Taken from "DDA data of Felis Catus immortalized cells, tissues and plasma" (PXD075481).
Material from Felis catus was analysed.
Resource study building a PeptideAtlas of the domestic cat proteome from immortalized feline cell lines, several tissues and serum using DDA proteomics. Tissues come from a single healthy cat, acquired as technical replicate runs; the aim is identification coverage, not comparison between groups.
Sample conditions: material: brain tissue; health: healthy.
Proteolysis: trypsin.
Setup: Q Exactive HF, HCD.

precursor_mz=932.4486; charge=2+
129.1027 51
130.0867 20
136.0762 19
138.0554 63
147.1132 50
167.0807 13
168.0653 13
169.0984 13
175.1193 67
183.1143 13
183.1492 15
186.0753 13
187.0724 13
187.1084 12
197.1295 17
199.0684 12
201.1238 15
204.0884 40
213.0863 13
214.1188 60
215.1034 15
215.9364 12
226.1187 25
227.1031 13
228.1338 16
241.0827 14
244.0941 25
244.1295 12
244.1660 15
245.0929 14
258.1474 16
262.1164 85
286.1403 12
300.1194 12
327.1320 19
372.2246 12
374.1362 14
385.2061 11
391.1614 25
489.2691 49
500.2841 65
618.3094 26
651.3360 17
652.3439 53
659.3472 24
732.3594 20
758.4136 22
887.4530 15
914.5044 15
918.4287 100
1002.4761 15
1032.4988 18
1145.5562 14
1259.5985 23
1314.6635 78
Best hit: FNETLNNIGENEGGIDK
Assignment confidence: high
Elemental formula: C78H122N22O31
Precursor mass error: +9.7 ppm
Intensity explained: 38%
Bonds covered: 9 of 16
Taxon: Felis catus
Fragment annotation:
  129.1027 y1-H2O
  130.0867 y1-NH3
  147.1132 y1
  228.1338 int. GGI
  244.0941 int. EGG
  244.1295 y2-H2O
  245.0929 b2-NH3
  262.1164 b2
  286.1403 int. GID
  374.1362 b3-NH3
  391.1614 b3
  489.2691 y5
  618.3094 y6
  732.3594 y7
  918.4287 y9
  1145.5562 y11
  1259.5985 y12